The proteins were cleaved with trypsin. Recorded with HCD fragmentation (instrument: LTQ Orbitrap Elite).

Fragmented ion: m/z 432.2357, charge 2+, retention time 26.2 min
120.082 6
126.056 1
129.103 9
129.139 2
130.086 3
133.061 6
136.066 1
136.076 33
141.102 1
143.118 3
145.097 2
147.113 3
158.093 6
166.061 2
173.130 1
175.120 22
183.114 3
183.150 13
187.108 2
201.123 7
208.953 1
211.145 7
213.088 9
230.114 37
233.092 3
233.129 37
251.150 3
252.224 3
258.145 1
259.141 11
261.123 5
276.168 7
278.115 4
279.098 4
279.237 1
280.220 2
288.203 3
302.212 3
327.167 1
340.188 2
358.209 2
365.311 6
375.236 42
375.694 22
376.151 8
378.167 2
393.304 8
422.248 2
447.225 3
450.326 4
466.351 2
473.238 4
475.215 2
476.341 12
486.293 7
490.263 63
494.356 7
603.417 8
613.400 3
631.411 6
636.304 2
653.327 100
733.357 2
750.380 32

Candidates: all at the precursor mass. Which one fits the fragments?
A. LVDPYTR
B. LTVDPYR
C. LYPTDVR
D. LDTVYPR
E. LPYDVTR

E fits best. Matched b and y ion counts: 4 for A, 3 for B, 4 for C, 3 for D and 9 for E.

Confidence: near certain, 99%
Fragment annotation: 175.120 y1+; 276.168 y2+; 375.236 y3+; 490.263 y4+; 653.327 y5+; 327.167 y5++; 750.380 y6+; 375.694 y6++; 211.145 b2+; 158.093 y1-NH3+; 259.141 y2-NH3+; 358.209 y3-NH3+; 473.238 y4-NH3+; 636.304 y5-NH3+; 733.357 y6-NH3+; 183.150 a2+; 173.130 internal VT-CO; 183.114 internal VT-H2O; 201.123 internal VT; 233.129 internal PY-CO; 261.123 internal PY; 279.098 internal YD; 376.151 internal PYD; 378.167 internal YDV; 136.076 imm. Y